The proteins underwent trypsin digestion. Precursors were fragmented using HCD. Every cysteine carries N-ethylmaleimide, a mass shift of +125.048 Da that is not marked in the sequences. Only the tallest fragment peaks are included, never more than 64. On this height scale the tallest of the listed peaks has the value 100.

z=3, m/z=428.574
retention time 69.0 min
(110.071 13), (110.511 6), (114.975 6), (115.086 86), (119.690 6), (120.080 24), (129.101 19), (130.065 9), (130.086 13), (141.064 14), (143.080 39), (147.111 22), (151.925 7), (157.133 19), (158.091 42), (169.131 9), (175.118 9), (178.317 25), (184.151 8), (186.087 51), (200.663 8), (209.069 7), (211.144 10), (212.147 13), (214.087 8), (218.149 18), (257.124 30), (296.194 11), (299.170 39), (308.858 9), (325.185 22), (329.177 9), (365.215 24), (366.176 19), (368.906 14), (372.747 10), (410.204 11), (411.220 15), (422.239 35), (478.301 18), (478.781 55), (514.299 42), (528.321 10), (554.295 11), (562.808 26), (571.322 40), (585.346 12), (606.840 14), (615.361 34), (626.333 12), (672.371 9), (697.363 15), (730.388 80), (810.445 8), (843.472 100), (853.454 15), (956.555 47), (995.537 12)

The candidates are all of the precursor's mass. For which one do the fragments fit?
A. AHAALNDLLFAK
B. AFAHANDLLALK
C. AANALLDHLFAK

AANALLDHLFAK, option C. Per candidate, the matched b and y ions number 6 for A, 2 for B and 15 for C.

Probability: 0.99
Marked peaks: 843.472 is y7 | 115.086 is a2 | 730.388 is y6 | 478.781 is y8(2+) | 186.087 is int AN | 956.555 is y8 | 514.299 is y9(2+) | 158.091 is int AN-CO | 571.322 is y10(2+) | 143.080 is b2 | 299.170 is int NAL | 422.239 is y7(2+) | 615.361 is y5 | 257.124 is b3 | 562.808 is y10-NH3(2+) | 365.215 is y3 | 120.080 is imm. F | 147.111 is y1 | 366.176 is int LDH | 129.101 is y1-H2O | 218.149 is y2 | 478.301 is y4 | 606.840 is y11(2+) | 110.071 is imm. H | 130.086 is y1-NH3